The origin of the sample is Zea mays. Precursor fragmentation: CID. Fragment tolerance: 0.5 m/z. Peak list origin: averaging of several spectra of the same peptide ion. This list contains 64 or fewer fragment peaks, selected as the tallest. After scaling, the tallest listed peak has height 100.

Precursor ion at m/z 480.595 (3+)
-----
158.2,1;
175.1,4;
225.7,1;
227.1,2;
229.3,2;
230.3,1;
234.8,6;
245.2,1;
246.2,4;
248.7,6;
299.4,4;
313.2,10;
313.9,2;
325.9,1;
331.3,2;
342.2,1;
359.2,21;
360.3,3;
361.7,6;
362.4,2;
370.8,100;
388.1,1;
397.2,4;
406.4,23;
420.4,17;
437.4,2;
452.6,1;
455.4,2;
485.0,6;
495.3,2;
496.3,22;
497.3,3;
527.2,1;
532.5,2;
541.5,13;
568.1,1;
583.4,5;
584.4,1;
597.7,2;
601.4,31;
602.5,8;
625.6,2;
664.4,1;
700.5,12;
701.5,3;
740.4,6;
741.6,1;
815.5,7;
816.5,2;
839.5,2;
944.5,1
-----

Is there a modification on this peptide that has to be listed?
Yes, it has a TMT 6/10/11-plex tag on the N-terminus.

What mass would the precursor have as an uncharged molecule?
1438.763 Da, i.e. (m/z − 1.00728) × 3.

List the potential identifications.
(+229.16)-EHEDVELLAR - 99%

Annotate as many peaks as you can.
y(1) (175.1), y(2)-NH3 (229.3), y(2) (246.2), b(2)(2+) (248.7), b(3)(2+) (313.2), a(1) (331.3), y(3) or b(1) (359.2), b(4)(2+) (370.8), b(5)(2+) (420.4), y(4)-NH3 (455.4), b(6)(2+) (485.0), b(2) (496.3), b(2) M+1 (497.3), y(9)(2+) or b(7)(2+) (541.5), y(5)-H2O (583.4), y(5)-H2O M+1 (584.4), y(5) (601.4), y(5) M+1 (602.5), y(6) (700.5), y(6) M+1 (701.5), b(4) (740.4), b(4) M+1 (741.6), y(7) (815.5), y(7) M+1 (816.5), b(5) (839.5), y(8) (944.5)

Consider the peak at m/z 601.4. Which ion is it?
m/z 601.4 corresponds to y(5), i.e. the last 5 residues (ELLAR), charge 1+.

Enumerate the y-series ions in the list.
y1, y2, y5, y6, y7 and y8.

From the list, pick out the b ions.
b2, b3, b4, b5 and b6.